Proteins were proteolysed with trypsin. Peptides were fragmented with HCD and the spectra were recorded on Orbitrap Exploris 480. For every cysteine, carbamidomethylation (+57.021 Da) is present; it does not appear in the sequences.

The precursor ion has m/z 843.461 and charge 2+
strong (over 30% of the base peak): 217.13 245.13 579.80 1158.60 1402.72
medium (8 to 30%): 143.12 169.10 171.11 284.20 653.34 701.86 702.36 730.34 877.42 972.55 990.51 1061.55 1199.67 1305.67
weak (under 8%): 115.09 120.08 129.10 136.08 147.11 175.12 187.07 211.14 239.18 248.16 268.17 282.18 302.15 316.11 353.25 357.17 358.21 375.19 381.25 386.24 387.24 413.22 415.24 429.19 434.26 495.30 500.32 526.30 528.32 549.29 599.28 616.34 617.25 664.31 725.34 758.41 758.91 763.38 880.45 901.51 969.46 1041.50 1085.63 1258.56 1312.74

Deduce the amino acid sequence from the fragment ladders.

Converting the precursor at m/z 843.461 (2+) to neutral mass gives 1684.907 Da.

In the y series, reading runs from the C-terminus and begins at water plus a proton (19.018):
y1 147.11: +128.09 = K
y2 248.16: +101.05 = T
y4 434.26: +186.10 = maybe S + V; order not shown
y5 549.29: +115.03 = D
y6 664.31: +115.02 = a gap consistent with D
y7 763.38: +99.07 = V
y8 877.42: +114.04 = N
y9 990.51: +113.09 = L/I
y10 1061.55: +71.04 = A
y11 1158.60: +97.05 = P
y12 1305.67: +147.07 = F
y13 1402.72: +97.05 = P
Last y ion to MH+: 283.19 = a stretch of undetermined residues

b series (read from the N-terminus; start 1.007, a proton):
b2 171.11: +170.10 = maybe A + V, or G + L/I; order not shown
b3 284.20: +113.09 = L/I
b4 381.25: +97.05 = P
b5 528.32: +147.07 = F

That gives <gap 170.10>LPFPALNV<gap 115.02>D<gap 186.10>TK; these steps do not settle the rest. L is written for L/I.

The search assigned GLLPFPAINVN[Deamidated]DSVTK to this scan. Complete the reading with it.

GL weighs 170.106, for the gap of 170.10.
N[Deamidated] weighs 115.027, for the gap of 115.02.
SV weighs 186.100, for the gap of 186.10.
Peptide mass: 1684.904 Da (calculated).

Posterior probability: 99%
Ions assigned:
* 1158.60 = y11
* 217.13 = int. PF-CO
* 579.80 = y11++
* 1402.72 = y13
* 245.13 = int. PF
* 171.11 = b2
* 877.42 = y8
* 702.36 = y13++ isotope
* 701.86 = y13++
* 284.20 = b3
* 990.51 = y9
* 143.12 = a2
* 1305.67 = y12
* 1061.55 = y10
* 169.10 = int. PA
* 653.34 = y12++
* 758.91 = y14++ isotope
* 664.31 = y6
* 248.16 = y2
* 381.25 = b4
* 758.41 = y14++
* 413.22 = int. PFPA
* 763.38 = y7
* 120.08 = immonium F
* 549.29 = y5
* 282.18 = int. PAI
* 528.32 = b5
* 526.30 = int. PFPAI
* 500.32 = a5
* 147.11 = y1
* 434.26 = y4
* 358.21 = int. LPF
* 211.14 = int. LP
* 495.30 = int. PAINV
* 129.10 = y1-H2O
* 353.25 = a4